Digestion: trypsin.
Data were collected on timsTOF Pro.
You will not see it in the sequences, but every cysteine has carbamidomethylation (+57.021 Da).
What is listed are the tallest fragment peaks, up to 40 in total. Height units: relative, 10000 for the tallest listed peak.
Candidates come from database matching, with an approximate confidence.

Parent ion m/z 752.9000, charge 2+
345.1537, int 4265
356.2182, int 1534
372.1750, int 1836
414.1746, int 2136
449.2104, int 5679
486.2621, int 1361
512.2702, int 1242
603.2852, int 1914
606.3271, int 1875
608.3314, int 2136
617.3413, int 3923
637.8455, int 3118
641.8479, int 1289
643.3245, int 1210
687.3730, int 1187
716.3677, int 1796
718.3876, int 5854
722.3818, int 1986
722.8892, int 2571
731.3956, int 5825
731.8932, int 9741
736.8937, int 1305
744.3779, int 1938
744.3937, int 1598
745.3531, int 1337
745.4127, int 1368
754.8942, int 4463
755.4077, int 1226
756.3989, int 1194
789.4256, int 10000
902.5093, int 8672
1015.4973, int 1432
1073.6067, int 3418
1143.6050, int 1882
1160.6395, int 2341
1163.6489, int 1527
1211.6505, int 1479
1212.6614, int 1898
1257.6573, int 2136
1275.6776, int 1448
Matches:
- MVNSK(carb)LATVEELK	0.90
Mods: carbamylation on K5; Elemental formula: C64H113N17O22S; Precursor mass error: -7.5 ppm; Intensity explained: 51%; Cleavages seen: 8 of 12; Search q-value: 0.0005; Precursor neutral mass: 1503.785 Da; Order not shown by the fragments: V9-K13
Peak annotations: b3 345.1537 | internal EEL 372.1750 | b4-H2O 414.1746 | internal NSK(carb)L 486.2621 | b5 603.2852 | y5 617.3413 | y11^2 637.8455 | y12^2 687.3730 | b6 716.3677 | y6 718.3876 | precursor-NH3^2 744.3779 | y7 789.4256 | y8 902.5093 | y9 1073.6067 | y10-NH3 1143.6050 | y10 1160.6395 | y11-NH3 1257.6573